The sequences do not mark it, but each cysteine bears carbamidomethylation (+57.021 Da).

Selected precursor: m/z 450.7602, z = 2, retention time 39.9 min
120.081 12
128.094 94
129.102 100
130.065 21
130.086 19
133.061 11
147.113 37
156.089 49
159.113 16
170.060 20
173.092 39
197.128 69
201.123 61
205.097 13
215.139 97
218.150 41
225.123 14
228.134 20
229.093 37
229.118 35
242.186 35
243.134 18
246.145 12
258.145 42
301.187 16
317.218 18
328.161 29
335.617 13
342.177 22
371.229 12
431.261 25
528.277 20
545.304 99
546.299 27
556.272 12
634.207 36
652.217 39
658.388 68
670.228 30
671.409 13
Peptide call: ELINNVAK - secure, 99%
Calculated monoisotopic mass: 899.5076 Da
Mass error: -2.0 ppm
Intensity explained: 48%
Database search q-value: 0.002
Precursor neutral mass: 899.506 Da
Specificity: one end was not made by the enzyme
Fragment assignments:
- 129.102: y1-H2O
- 130.086: y1-NH3
- 147.113: y1
- 201.123: y2-NH3
- 215.139: a2
- 218.150: y2
- 225.123: b2-H2O
- 243.134: b2
- 317.218: y3
- 328.161: int(NNV)
- 342.177: int(INN)
- 431.261: y4
- 528.277: y5-NH3
- 545.304: y5
- 658.388: y6

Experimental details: Organism of origin: Bos taurus. Sample conditions: material: rod outer segment membranes. Cleaved with trypsin. Instrument: Orbitrap Exploris 480; fragmentation: HCD.